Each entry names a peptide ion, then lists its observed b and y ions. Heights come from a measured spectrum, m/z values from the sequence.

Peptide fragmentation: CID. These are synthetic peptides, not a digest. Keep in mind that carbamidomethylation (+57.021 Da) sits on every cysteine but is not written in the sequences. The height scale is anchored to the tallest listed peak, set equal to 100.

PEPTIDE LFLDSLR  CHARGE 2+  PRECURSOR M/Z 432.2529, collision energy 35
175.119	1	y1
261.160	43	b2
288.203	1	y2
302.177	1	y5^2
374.244	7	b3
375.235	6	y3
489.271	3	b4
490.262	18	y4
576.303	1	b5
603.346	100	y5
689.387	1	b6
750.414	5	y6

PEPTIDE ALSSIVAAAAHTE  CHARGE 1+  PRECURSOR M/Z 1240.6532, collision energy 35
386.167	6	y3
457.204	4	y4
472.277	1	b5
528.241	15	y5
571.345	2	b6
599.278	13	y6
642.382	5	b7
670.315	15	y7
713.419	9	b8
769.384	10	y8
784.456	23	b9
855.493	30	b10
882.468	4	y9
969.500	4	y10
992.552	85	b11
1056.532	10	y11
1093.600	100	b12
1169.616	1	y12

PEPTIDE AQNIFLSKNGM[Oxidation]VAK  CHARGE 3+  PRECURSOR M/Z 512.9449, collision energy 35
147.113	1	y1
159.113	1	y3^2
200.103	8	b2
218.150	1	y2
232.631	1	y4^2
261.141	1	y5^2
314.146	3	b3
317.218	1	y3
318.163	1	y6^2
382.210	2	y7^2
425.726	3	y8^2
427.230	5	b4
464.254	2	y4
482.268	4	y9^2
521.275	1	y5
537.291	1	b10^2
555.802	16	y10^2
574.298	1	b5
610.808	4	b11^2
612.344	9	y11^2
635.318	3	y6
669.366	100	y12^2
687.382	2	b6
695.861	2	b13^2
733.395	2	y13^2
763.413	1	y7
774.414	1	b7
850.445	1	y8
902.509	1	b8
963.529	1	y9
1016.552	1	b9
1110.598	1	y10

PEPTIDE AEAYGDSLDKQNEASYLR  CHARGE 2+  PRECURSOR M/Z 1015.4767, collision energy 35
288.203	1	y2
435.187	2	b4
451.266	6	y3
492.209	2	b5
525.741	1	b10^2
538.298	12	y4
554.791	2	y9^2
607.236	8	b6
609.336	27	y5
612.304	2	y10^2
694.268	3	b7
711.313	1	b13^2
712.362	26	y12^2
738.378	11	y6
769.876	7	y13^2
790.347	4	b15^2
798.387	23	y14^2
807.352	7	b8
852.421	37	y7
871.879	5	b16^2
879.918	37	y15^2
915.437	100	y16^2
922.379	13	b9
928.421	1	b17^2
979.958	3	y17^2
980.480	46	y8
1050.474	3	b10
1108.575	64	y9
1178.532	9	b11
1223.601	42	y10
1292.575	4	b12
1336.686	15	y11
1421.618	11	b13
1423.718	42	y12
1492.655	4	b14
1538.745	6	y13
1579.687	5	b15
1595.766	15	y14
1742.750	2	b16
1758.829	2	y15
1829.866	1	y16
1855.834	4	b17

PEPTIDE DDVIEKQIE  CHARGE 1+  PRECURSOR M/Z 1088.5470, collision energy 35
330.130	5	b3
389.203	1	y3
443.214	7	b4
517.298	12	y4
572.256	24	b5
646.341	13	y5
700.351	12	b6
759.425	5	y6
828.410	75	b7
858.493	17	y7
941.494	100	b8
973.520	16	y8

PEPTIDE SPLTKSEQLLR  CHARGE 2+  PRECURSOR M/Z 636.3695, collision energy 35
185.092	2	b2
264.163	1	b5^2
288.203	5	y2
298.176	8	b3
372.200	2	b7^2
373.214	1	y6^2
399.224	14	b4
401.287	4	y3
436.230	1	b8^2
437.261	8	y7^2
487.785	20	y8^2
492.772	2	b9^2
527.319	11	b5
529.346	15	y4
544.327	21	y9^2
549.314	2	b10^2
592.854	18	y10^2
614.351	11	b6
658.388	16	y5
743.393	6	b7
745.420	100	y6
871.452	3	b8
873.515	47	y7
974.563	70	y8
984.536	5	b9
1087.647	11	y9
1097.620	8	b10
1184.700	1	y10

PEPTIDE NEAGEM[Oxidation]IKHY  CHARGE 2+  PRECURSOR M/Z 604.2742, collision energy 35
182.081	2	y1
244.093	37	b2
315.130	27	b3
319.140	36	y2
354.181	1	y5^2
372.151	3	b4
418.702	1	y6^2
445.208	1	b8^2
447.213	16	y7^2
447.235	16	y3
482.731	100	y8^2
501.194	6	b5
513.737	23	b9^2
547.253	14	y9^2
560.319	8	y4
648.229	4	b6
707.354	15	y5
761.313	10	b7
836.397	8	y6
889.408	13	b8
893.419	52	y7
964.456	54	y8
1026.467	1	b9
1093.498	1	y9

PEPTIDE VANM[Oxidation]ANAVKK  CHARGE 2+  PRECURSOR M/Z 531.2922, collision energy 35
171.113	3	b2
275.208	11	y2
285.156	5	b3
315.700	1	y6^2
374.276	4	y3
389.218	4	y7^2
432.191	6	b4
445.313	7	y4
446.239	100	y8^2
458.239	4	b9^2
481.758	69	y9^2
503.228	5	b5
559.356	12	y5
617.271	4	b6
630.393	24	y6
688.308	5	b7
777.429	9	y7
787.377	13	b8
891.472	16	y8
915.472	5	b9
962.509	2	y9

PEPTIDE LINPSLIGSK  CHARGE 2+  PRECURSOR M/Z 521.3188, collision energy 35
147.113	1	y1
227.175	27	b2
234.145	1	y2
259.171	1	y5^2
291.166	2	y3
302.687	1	y6^2
341.218	22	b3
351.213	1	y7^2
404.250	1	y4
408.235	27	y8^2
438.271	1	b4
464.777	3	y9^2
517.334	1	y5
525.303	1	b5
604.366	1	y6
638.387	1	b6
701.419	47	y7
751.471	2	b7
808.493	1	b8
815.462	100	y8
895.525	1	b9
928.546	1	y9

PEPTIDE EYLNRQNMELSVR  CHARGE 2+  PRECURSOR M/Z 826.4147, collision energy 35
274.187	3	y2
293.113	1	b2
361.219	3	y3
367.697	2	y6^2
406.197	1	b3
474.303	22	y4
488.748	5	y8^2
520.240	3	b4
525.245	2	b8^2
566.798	7	y9^2
589.767	2	b9^2
603.346	8	y5
646.309	2	b10^2
676.341	5	b5
680.362	15	y11^2
734.387	5	y6
739.359	5	b12^2
761.893	100	y12^2
804.400	14	b6
848.429	10	y7
918.443	3	b7
976.488	12	y8
1049.483	6	b8
1132.589	1	y9
1178.526	21	b9
1246.632	1	y10
1291.610	6	b10
1359.716	2	y11
1378.642	1	b11
1477.710	8	b12
1522.779	1	y12

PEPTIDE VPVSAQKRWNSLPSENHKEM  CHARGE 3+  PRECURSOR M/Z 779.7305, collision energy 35
279.101	1	y2
296.197	5	b3
383.229	3	b4
394.174	1	y6^2
407.196	13	y3
433.764	3	b8^2
454.266	3	b5
486.216	11	y8^2
526.804	3	b9^2
542.758	3	y9^2
544.255	6	y4
582.325	4	b6
583.825	11	b10^2
586.274	5	y10^2
627.341	8	b11^2
643.296	2	y11^2
658.298	14	y5
683.883	67	b12^2
710.420	6	b7
732.410	7	b13^2
736.335	22	y12^2
787.340	3	y6
814.386	9	y13^2
840.447	24	b15^2
866.521	3	b8
874.372	10	y7
878.433	11	y14^2
897.468	27	b16^2
942.463	13	y15^2
965.998	64	b17^2
971.425	79	y8
977.981	26	y16^2
1021.497	96	y17^2
1030.045	32	b18^2
1052.600	2	b9
1071.031	100	y18^2
1084.509	5	y9
1094.567	1	b19^2
1119.558	30	y19^2
1166.643	1	b10
1171.541	10	y10
1253.675	1	b11
1285.584	1	y11
1366.759	7	b12
1471.663	1	y12
1679.886	1	b15
1793.929	1	b16

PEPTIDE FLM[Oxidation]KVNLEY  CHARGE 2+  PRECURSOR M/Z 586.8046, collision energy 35
182.081	10	y1
261.160	13	b2
268.649	1	b4^2
311.124	7	y2
375.204	1	b6^2
383.211	1	y6^2
408.195	9	b3
424.208	6	y3
431.746	6	b7^2
456.728	5	y7^2
496.268	100	b8^2
513.270	7	y8^2
536.290	6	b4
538.251	6	y4
635.359	12	b5
637.319	2	y5
749.401	10	b6
765.414	14	y6
862.486	30	b7
912.450	41	y7
991.528	37	b8
1025.534	1	y8

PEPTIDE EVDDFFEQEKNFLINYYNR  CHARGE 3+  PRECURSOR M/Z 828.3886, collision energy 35
289.162	3	y2
344.145	1	b3
365.169	1	y5^2
421.711	5	y6^2
452.225	27	y3
459.172	1	b4
478.253	3	y7^2
551.788	1	y8^2
606.241	4	b5
608.809	1	y9^2
615.289	31	y4
634.278	1	b10^2
672.857	7	y10^2
691.299	3	b11^2
729.331	100	y5
737.378	5	y11^2
753.309	5	b6
764.833	31	b12^2
801.407	6	y12^2
821.375	1	b13^2
842.416	77	y6
865.928	8	y13^2
877.917	28	b14^2
882.352	4	b7
934.939	14	b15^2
939.463	22	y14^2
955.500	28	y7
1010.410	4	b8
1012.997	9	y15^2
1016.470	20	b16^2
1070.510	4	y16^2
1098.002	6	b17^2
1102.568	3	y8
1128.024	34	y17^2
1139.453	3	b9
1155.023	5	b18^2
1177.558	2	y18^2
1216.611	3	y9
1267.548	1	b10
1381.591	1	b11
1528.659	2	b12
1641.743	2	b13
1754.827	1	b14

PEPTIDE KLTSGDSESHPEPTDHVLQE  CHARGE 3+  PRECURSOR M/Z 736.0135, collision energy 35
242.186	6	b2
244.147	1	b5^2
276.119	6	y2
313.169	1	y5^2
343.234	1	b3
345.177	1	b7^2
389.203	7	y3
421.206	1	y7^2
430.266	1	b4
453.214	1	b9^2
469.733	1	y8^2
487.287	1	b5
488.271	2	y4
521.744	8	b10^2
534.254	1	y9^2
570.270	1	b11^2
582.780	11	y10^2
602.314	6	b6
625.330	4	y5
634.791	19	b12^2
651.310	3	y11^2
683.318	1	b13^2
689.346	2	b7
694.826	15	y12^2
740.357	1	y6
759.347	1	y13^2
791.355	18	b15^2
802.863	10	y14^2
818.389	11	b8
841.405	1	y7
859.884	33	b16^2
860.376	33	y15^2
888.887	4	y16^2
905.421	4	b9
909.419	79	b17^2
932.403	8	y17^2
938.458	14	y8
965.961	100	b18^2
982.927	39	y18^2
1029.990	2	b19^2
1039.469	35	y19^2
1042.480	17	b10
1067.500	1	y9
1139.533	1	b11
1164.553	13	y10
1268.575	1	b12
1301.612	1	y11
1365.628	1	b13
1388.644	1	y12
1466.676	1	b14
1517.687	1	y13
1581.703	1	b15
1604.719	1	y14
1718.762	1	b16
1817.830	1	b17